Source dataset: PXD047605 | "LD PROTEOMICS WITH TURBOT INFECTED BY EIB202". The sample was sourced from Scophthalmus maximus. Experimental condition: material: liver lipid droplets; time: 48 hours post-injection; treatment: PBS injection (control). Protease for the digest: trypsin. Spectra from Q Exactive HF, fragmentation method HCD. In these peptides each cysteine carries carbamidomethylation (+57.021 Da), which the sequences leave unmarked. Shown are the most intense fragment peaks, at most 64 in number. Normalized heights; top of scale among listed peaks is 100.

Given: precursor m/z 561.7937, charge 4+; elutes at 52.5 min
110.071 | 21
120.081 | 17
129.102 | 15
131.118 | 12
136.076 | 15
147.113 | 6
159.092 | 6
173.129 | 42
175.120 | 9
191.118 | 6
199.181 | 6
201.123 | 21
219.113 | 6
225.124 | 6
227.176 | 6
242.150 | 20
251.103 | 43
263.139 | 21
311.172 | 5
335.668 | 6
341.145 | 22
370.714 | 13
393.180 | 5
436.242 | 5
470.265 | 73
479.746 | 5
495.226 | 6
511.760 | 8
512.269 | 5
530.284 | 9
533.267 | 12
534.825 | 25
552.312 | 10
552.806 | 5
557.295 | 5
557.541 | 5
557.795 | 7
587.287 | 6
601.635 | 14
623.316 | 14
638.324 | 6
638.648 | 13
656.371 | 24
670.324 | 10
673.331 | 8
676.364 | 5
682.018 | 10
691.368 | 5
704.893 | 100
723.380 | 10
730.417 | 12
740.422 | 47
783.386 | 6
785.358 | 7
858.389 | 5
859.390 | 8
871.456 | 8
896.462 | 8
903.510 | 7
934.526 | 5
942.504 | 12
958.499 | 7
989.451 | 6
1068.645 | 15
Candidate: SIIQHELLHALGFN(+0.98)HEQTR
Probability: 99%
Monoisotopic mass: 2243.1447 Da
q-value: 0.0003
Observed mass: 2243.146 Da
Peak labels: 110.071 (immonium H), 120.081 (immonium F), 173.129 (a2), 175.120 (y1), 201.123 (b2), 242.150 (int. ALG), 335.668 (y5^2+), 393.180 (y6^2+), 495.226 (y8^2+), 533.267 (y4), 557.295 (p-H2O^4+), 557.541 (p-NH3^4+), 557.795 (p-NH3^4+ M+1), 587.287 (y10^2+), 601.635 (y15^3+), 670.324 (y5), 682.018 (y17^3+), 730.417 (b13^2+), 785.358 (y6), 934.526 (b8), 989.451 (y8)